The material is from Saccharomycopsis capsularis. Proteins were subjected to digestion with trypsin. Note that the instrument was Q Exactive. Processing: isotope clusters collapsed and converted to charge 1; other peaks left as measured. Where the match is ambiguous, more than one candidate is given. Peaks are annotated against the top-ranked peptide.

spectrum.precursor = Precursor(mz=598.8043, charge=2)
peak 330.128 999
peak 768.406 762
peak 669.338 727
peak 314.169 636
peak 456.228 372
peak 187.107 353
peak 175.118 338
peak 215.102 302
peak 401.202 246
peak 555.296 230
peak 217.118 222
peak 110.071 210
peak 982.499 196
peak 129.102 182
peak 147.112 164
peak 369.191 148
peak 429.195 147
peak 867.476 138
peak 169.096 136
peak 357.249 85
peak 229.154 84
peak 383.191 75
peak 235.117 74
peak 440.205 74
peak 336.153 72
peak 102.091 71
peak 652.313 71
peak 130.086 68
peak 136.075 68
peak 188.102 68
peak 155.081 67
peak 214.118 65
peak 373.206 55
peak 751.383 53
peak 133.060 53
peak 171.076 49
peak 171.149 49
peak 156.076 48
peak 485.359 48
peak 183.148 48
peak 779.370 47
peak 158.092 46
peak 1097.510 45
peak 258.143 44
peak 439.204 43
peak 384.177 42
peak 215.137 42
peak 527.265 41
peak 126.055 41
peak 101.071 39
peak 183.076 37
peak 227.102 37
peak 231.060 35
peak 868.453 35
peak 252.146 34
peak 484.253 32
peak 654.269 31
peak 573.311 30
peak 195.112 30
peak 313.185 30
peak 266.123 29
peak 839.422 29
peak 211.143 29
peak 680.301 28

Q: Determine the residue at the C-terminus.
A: Arginine, i.e. R.

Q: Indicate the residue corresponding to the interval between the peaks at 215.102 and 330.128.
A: The step is 115.026; aspartate (D) has residue mass 115.027 and matches it.

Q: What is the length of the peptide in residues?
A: 11 amino acid residues.

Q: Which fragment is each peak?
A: 175.118 (y1 +R) | 456.228 (y4 +SGH) | 555.296 (y5 +V) | 669.338 (y6 +N) | 768.406 (y7 +V) | 867.476 (y8 +V) | 982.499 (y9 +D) | 215.102 (b2 +VD) | 330.128 (b3 +D) | 429.195 (b4 +V) | 158.092 (y1-NH3) | 439.204 (y4-NH3) | 652.313 (y6-NH3) | 751.383 (y7-NH3) | 187.107 (a2) | 401.202 (a4) | 214.118 (int VN) | 231.060 (int DD) | 313.185 (int VVN) | 314.169 (int DVV) | 110.071 (Imm-H)

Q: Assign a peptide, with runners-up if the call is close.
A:
* VDDVVNVSGHR (confident, 99%)

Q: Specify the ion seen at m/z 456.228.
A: The annotation at m/z 456.228 is y4, which stands for the last 4 residues (SGHR), charge 1+.